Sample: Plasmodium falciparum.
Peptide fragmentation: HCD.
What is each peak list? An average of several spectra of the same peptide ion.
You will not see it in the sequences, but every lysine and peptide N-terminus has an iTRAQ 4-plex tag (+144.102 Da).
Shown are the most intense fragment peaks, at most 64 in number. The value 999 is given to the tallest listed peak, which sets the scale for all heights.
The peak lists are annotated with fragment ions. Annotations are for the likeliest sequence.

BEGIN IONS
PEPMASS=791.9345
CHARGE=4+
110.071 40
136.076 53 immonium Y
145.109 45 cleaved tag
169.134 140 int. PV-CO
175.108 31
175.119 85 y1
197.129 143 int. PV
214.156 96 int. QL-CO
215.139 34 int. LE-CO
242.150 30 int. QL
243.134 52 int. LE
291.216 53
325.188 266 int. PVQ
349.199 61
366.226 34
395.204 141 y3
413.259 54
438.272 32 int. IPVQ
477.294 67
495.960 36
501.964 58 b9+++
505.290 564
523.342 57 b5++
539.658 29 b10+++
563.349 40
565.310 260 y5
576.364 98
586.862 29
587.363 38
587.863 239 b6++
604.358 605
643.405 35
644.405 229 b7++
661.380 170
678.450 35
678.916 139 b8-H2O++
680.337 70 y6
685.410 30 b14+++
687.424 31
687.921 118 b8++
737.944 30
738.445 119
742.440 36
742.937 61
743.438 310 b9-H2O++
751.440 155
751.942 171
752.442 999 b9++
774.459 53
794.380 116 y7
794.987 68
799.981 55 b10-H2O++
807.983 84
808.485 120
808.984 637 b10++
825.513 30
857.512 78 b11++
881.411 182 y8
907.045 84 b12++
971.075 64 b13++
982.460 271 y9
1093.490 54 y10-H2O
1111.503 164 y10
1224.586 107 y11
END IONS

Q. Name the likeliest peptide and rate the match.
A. KKNLEEISEIPVQLETSNDGIGYR - 0.99

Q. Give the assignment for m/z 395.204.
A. The signal at m/z 395.204 is annotated y3: the last 3 residues (GYR), charge 1+.